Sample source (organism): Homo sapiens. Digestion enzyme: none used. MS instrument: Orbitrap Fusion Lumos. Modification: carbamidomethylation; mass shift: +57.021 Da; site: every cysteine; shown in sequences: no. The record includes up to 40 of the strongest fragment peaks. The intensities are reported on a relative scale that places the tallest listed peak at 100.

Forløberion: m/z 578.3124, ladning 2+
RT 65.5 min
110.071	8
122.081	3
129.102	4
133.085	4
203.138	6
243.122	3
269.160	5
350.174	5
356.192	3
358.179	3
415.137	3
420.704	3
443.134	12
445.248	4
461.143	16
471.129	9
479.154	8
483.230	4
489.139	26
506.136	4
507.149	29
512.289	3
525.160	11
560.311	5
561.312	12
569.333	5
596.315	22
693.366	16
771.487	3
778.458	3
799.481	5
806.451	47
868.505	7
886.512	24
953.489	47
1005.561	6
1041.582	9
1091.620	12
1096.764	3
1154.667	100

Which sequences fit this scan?
NPRDLPLM[Oxidation]AL (confidence 0.99)

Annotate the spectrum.
y2 +AL = 203.138, y3 +M[Oxidation] = 350.174, y5 +PL = 560.311, y9 = 1041.582, b4 = 483.230, b5 +L = 596.315, b6 +P = 693.366, b7 +L = 806.451, b8 +M[Oxidation] = 953.489, y4-H2O = 445.248, y9-H2O++ = 512.289, a7 = 778.458, internal PLM[Oxidation] = 358.179

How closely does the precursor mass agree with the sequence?
With a calculated m/z of 578.3132, the error comes to -1.3 ppm.

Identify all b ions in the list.
b4, b5, b6, b7 and b8.

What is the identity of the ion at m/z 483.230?
The signal at m/z 483.230 is annotated b4: the first 4 residues (NPRD), charge 1+.

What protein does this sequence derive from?
Thymidylate synthase (TYMS, P04818), residues 183 to 192.